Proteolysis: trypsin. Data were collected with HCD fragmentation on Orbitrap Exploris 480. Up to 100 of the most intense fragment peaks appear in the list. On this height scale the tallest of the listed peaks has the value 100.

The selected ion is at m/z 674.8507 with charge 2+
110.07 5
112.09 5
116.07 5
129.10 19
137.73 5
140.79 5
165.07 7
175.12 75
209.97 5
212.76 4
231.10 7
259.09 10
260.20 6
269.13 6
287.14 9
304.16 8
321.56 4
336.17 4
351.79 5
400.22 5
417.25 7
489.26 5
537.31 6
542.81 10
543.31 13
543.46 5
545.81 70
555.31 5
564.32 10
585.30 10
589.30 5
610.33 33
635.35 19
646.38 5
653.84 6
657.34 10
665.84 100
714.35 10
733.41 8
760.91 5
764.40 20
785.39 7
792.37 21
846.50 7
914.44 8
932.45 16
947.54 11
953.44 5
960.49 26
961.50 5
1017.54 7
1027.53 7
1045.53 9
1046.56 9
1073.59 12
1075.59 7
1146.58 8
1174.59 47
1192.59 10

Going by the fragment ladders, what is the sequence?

From precursor m/z 674.8507 and charge 2+, the neutral mass comes to 1347.687 Da.

Start at 19.018 (water plus a proton) and follow the y series from the C-terminus:
y1 175.12: +156.10 = R
y2 304.16: +129.04 = E
y3 417.25: +113.09 = L/I
y4 564.32: +147.07 = F
y5 635.35: +71.03 = A
y6 764.40: +129.05 = E
How far from the last y ion to MH+? 584.29 = a stretch that the mass alone does not identify

b series, N-terminal end first, starting from the mass of a proton (1.007):
b2 259.09: +258.08 = perhaps E + E
b(n) 585.30: +326.21 = a stretch that the mass alone does not identify
b(n) 714.35: +129.05 = E
b(n) 785.39: +71.04 = A
b(n) 932.45: +147.06 = F
b(n) 1174.59: +242.14 = perhaps E + L/I, or K + N (order unknown)
Mass difference, last b ion to MH+ minus H2O: 156.09 = R

Together the steps give [258.08 Da][326.21 Da]EAFLER, with each open stretch written as its mass. Leu and Ile weigh the same, so both are written L.

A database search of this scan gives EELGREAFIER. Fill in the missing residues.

258.08 Da is EE, whose residues add up to 258.085.
326.21 Da is LGR, whose residues add up to 326.207.
Calculated mass 1347.678 Da; observed 1347.687 Da.

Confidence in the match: confident
Annotated peaks: 175.12 = y1; 304.16 = y2; 417.25 = y3; 564.32 = y4; 635.35 = y5; 764.40 = y6; 489.26 = y8^2+; 545.81 = y9^2+; 610.33 = y10^2+; 259.09 = b2; 585.30 = b5; 714.35 = b6; 785.39 = b7; 932.45 = b8; 1174.59 = b10; 287.14 = y2-NH3; 400.22 = y3-NH3; 1073.59 = y9-NH3; 914.44 = b8-H2O; 1027.53 = b9-H2O; 231.10 = a2; 665.84 = precursor-H2O^2+; 112.09 = imm(R-NH3)